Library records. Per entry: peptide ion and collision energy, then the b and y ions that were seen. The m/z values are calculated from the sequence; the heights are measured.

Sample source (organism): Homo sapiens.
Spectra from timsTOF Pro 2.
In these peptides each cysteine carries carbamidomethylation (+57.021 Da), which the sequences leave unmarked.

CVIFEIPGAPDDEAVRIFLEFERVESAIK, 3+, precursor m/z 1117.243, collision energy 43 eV
373.190 612 b3
520.259 751 b4
649.301 542 b5
762.385 751 b6
954.041 999 y16 2+
1018.562 767 y17 2+
1294.671 991 y23 2+

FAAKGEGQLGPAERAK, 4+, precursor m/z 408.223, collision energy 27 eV
336.195 796 y6 2+
374.251 567 y3
503.294 524 y4
574.331 469 y5
661.330 401 b7
671.383 709 y6
728.405 999 y7
742.386 487 b15 2+
789.389 561 b8
841.489 456 y8

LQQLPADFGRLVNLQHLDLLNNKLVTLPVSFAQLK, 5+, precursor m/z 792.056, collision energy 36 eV
242.150 266 b2
370.208 999 b3
445.261 243 y8 2+
459.293 261 y4
483.293 243 b4
580.345 119 b5
606.361 385 y5
693.393 237 y6
766.409 240 b7
783.444 278 b14 2+
792.461 434 y7
889.514 869 y8
913.478 261 b8
916.002 191 b16 2+
970.499 174 b9
1002.598 206 y9
1007.091 220 y18 2+
1063.633 130 y19 2+
1103.646 232 y10
1202.714 87 y11
1239.684 319 b11
1315.798 200 y12

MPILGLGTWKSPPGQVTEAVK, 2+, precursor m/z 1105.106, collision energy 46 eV
783.443 659 b8
1025.563 999 y10
1112.595 640 y11
1184.650 233 b11
1584.838 320 y15
1697.922 184 y16

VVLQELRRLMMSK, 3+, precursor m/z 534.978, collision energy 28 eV
199.144 132 b2
234.145 76 y2
365.185 65 y3
496.226 199 y4
497.811 216 b8 2+
517.802 166 y8 2+
569.329 103 b5
582.323 242 y9 2+
609.310 130 y5
619.874 158 b10 2+
646.352 236 y10 2+
685.394 262 b11 2+
702.894 301 y11 2+
728.910 309 b12 2+
752.429 999 y12 2+

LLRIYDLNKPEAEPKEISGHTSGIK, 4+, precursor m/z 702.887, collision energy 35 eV
383.277 231 b3
387.729 257 b6 2+
393.709 212 y8 2+
404.250 230 y4
450.251 169 y9 2+
496.361 160 b4
501.293 169 b8 2+
505.298 274 y5
565.340 332 b9 2+
578.820 233 y11 2+
613.866 255 b10 2+
627.346 438 y12 2+
642.357 226 y6
659.424 131 b5
678.388 213 b11 2+
699.378 145 y7
713.906 156 b12 2+
727.386 224 y14 2+
774.451 124 b6
778.428 158 b13 2+
786.410 353 y8
791.907 169 y15 2+
840.434 999 y16 2+
887.535 351 b7
891.001 282 b15 2+
899.495 201 y9
904.481 154 y17 2+
955.523 133 b16 2+
1001.578 730 b8
1012.065 108 b17 2+
1028.537 74 y10
1055.581 142 b18 2+
1075.558 54 y20 2+
1084.092 276 b19 2+
1129.673 118 b9
1152.621 117 b20 2+
1156.632 192 y11
1253.685 99 y12
1453.765 50 y14

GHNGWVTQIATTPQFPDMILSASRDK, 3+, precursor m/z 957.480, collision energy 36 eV
532.767 608 b10 2+
552.231 364 b5
616.819 320 y11 2+
633.815 999 b12 2+
651.300 602 b6
663.342 684 y6
776.426 299 y7
802.909 510 y14 2+
868.431 299 b16 2+
880.406 440 b8
1064.527 293 b10
1110.570 614 y20 2+
1232.630 136 y11
1507.757 418 y13

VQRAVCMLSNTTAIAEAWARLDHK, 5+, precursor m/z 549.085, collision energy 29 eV
228.134 96 b2
228.140 117 b4 2+
277.674 132 b5 2+
284.172 295 y2
357.689 293 b6 2+
370.214 96 y6 2+
384.235 119 b3
399.199 132 y3
423.210 234 b7 2+
455.272 218 b4
463.254 117 y7 2+
479.752 268 b8 2+
498.772 229 y8 2+
512.283 94 y4
523.268 249 b9 2+
554.341 546 b5
563.294 208 y9 2+
580.289 227 b10 2+
598.812 374 y10 2+
630.813 177 b11 2+
655.354 713 y11 2+
668.384 81 y5
681.337 138 b12 2+
690.873 999 y12 2+
714.372 510 b6
716.855 134 b13 2+
739.421 279 y6
741.397 466 y13 2+
791.920 114 y14 2+
808.916 72 b15 2+
845.412 237 b7
848.942 117 y15 2+
873.437 85 b16 2+
892.458 127 y16 2+
925.500 306 y7
949.000 83 y17 2+
958.496 158 b8
996.537 275 y8
1045.528 349 b9
1125.580 198 y9
1159.571 141 b10
1179.588 116 y21 2+
1196.617 223 y10
1260.619 42 b11
1309.701 90 y11
1380.738 51 y12
1432.703 70 b13

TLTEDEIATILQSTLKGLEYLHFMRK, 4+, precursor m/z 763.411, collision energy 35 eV
316.187 766 b3
560.256 691 b5
581.323 421 y4
689.299 548 b6
831.466 946 y6
926.001 481 y15 2+
982.543 999 y16 2+
994.529 210 y7
1029.054 909 b19 2+
1039.085 623 y17 2+
1089.609 496 y18 2+
1110.586 654 b20 2+
1125.127 977 y19 2+
1181.669 721 y20 2+

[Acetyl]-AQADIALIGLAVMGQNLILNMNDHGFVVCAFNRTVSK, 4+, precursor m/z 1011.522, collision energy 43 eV
428.178 633 b4
541.262 572 b5
612.299 999 b6
725.383 930 b7
838.467 458 b8
895.488 69 b9
1048.494 686 y18 2+
1105.036 991 y19 2+
1367.681 709 y24 2+
1433.202 579 y25 2+
1482.736 862 y26 2+

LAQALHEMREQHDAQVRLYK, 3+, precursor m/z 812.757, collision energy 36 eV
497.308 534 b5
565.309 999 y9 2+
629.339 751 y10 2+
634.367 697 b6
654.330 914 b11 2+
678.430 170 y5
763.410 542 b7
806.488 534 y6
815.891 519 b14 2+
877.525 658 y7
894.450 201 b8
970.481 875 y15 2+
992.552 410 y8
1050.551 395 b9
1062.542 178 y17 2+
1064.047 852 b18 2+
1126.571 496 y18 2+
1129.611 488 y9
1145.579 465 b19 2+

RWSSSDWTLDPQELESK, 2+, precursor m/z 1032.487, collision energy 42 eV
605.314 275 y5
719.311 862 b6
830.425 999 y7
1119.522 175 b9
1234.549 290 b10

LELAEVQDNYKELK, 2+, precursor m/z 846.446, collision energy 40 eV
243.134 688 b2
260.197 655 y2
356.218 577 b3
389.239 500 y3
427.255 377 b4
517.334 588 y4
556.298 999 b5
655.366 261 b6
680.398 627 y5
794.441 133 y6
898.452 405 b8
909.468 122 y7
1037.526 560 y8
1136.595 588 y9
1265.637 289 y10
1336.674 416 y11
1432.695 361 b12
1449.758 72 y12
1545.780 239 b13

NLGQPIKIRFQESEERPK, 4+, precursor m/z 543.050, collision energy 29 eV
244.166 51 y2
285.156 124 b3
329.680 145 y5 2+
373.196 222 y6 2+
400.267 165 y3
413.214 104 b4
437.717 343 y7 2+
501.746 240 y8 2+
529.309 202 y4
575.280 198 y9 2+
623.351 519 b6
648.383 345 b11 2+
653.331 218 y10 2+
658.352 285 y5
709.873 434 y11 2+
712.904 153 b12 2+
745.384 278 y6
756.420 354 b13 2+
773.920 999 y12 2+
830.462 427 y13 2+
874.427 187 y7
878.989 786 y14 2+
971.529 182 y16 2+
1002.485 104 y8
1149.553 94 y9